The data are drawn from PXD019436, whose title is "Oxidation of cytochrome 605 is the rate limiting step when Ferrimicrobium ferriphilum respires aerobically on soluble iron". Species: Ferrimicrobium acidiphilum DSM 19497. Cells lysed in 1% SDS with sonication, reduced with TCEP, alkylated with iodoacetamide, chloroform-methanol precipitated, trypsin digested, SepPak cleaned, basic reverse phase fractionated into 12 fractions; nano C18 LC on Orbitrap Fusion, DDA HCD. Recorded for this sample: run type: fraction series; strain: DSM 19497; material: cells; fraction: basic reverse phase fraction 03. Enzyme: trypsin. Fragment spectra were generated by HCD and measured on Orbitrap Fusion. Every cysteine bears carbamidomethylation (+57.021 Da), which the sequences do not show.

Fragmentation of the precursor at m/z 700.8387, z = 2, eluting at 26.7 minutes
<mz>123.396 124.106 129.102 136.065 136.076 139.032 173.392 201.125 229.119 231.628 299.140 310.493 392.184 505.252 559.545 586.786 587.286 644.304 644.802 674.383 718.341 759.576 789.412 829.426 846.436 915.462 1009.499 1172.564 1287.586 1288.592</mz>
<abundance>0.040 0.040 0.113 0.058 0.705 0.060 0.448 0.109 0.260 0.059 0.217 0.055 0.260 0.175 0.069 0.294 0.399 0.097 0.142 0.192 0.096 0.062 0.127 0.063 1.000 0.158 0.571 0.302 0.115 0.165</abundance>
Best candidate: LDYYGDEELRK
Probability correct: 99%
Other candidates: nothing close
Formula: C62H93N15O22
Calculated monoisotopic mass: 1399.6620 Da
Precursor error: +0.6 ppm
Intensity explained: 78%
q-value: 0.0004
Source protein: Holliday junction branch migration complex subunit RuvB (ruvB, A0A0D8FXB2)
Location: 200-210
Assigned peaks:
674.383,y5
789.412,y6
846.436,y7
1009.499,y8
505.252,y8^2+
1172.564,y9
586.786,y9^2+
1287.586,y10
644.304,y10^2+
229.119,b2
392.184,b3
129.102,y1-H2O
201.125,a2
136.076,imm. Y
587.286,y9^2+ iso1
644.802,y10^2+ iso1
1288.592,y10 iso1